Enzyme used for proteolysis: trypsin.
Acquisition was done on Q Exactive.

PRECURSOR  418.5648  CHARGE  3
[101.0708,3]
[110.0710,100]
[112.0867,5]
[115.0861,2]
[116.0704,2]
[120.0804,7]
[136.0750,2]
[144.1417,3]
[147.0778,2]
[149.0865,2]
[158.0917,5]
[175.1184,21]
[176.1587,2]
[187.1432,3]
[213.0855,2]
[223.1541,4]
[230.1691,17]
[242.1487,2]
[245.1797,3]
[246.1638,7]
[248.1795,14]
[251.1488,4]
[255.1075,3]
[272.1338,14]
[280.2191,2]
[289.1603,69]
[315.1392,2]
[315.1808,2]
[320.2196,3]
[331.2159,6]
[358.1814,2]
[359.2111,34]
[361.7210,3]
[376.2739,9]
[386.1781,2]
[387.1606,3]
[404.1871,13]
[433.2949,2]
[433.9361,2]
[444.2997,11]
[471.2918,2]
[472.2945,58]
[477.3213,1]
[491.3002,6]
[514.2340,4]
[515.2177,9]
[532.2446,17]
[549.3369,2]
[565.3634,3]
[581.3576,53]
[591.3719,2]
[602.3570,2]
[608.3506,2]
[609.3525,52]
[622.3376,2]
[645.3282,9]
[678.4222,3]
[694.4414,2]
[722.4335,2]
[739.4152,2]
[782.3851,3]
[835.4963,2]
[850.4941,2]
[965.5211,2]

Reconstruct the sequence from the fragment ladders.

With a charge of 3+, the precursor at m/z 418.5648 amounts to 1252.673 Da as a neutral molecule.

In the y series, reading runs from the C-terminus and begins at water plus a proton (19.018):
y1 175.1184: +156.1006 = R
y2 289.1603: +114.0419 = N
y3 404.1871: +115.0268 = maybe D
y4 532.2446: +128.0575 = Q
y5 645.3282: +113.0836 = L/I
y6 782.3851: +137.0569 = H
Last y ion to MH+: 471.29 = a gap consistent with E + L/I, after taking off the terminal +229.16

Beginning at a proton (1.007), read the b ions from the N-terminus:
b1 359.2111: +358.2038 = E with the terminal +229.16
b2 472.2945: +113.0834 = L/I
b3 609.3525: +137.0580 = H
b4 722.4335: +113.0810 = L/I
b5 850.4941: +128.0606 = Q
b6 965.5211: +115.0270 = maybe D
Going from the last b ion to the whole peptide (MH+ minus water): 270.15 = a gap consistent with N + R

From these steps alone: (tmt)-ELHLQ[115.0270 Da]NR. I and L are not distinguished.

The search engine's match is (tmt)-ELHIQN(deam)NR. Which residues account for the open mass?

N(deam) accounts for the 115.0270 gap (calc. 115.027).
Whole peptide: calculated 1252.673 Da, measured 1252.673.

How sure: firm, 99%
Annotation: 110.0710: immonium H, 289.1603: y2, 472.2945: b2, 581.3576: a3, 609.3525: b3, 359.2111: b1, 175.1184: y1, 532.2446: y4, 230.1691: tag ion, 272.1338: y2-NH3, 404.1871: y3, 444.2997: a2, 515.2177: y4-NH3, 645.3282: y5, 331.2159: a1, 112.0867: immonium R-NH3, 158.0917: y1-NH3, 514.2340: y4-H2O, 251.1488: internal LH, 223.1541: internal LH-CO, 782.3851: y6, 101.0708: immonium Q, 387.1606: y3-NH3, 361.7210: b4 2+, 965.5211: b6, 694.4414: a4, 386.1781: y3-H2O, 722.4335: b4, 850.4941: b5, 242.1487: internal IQ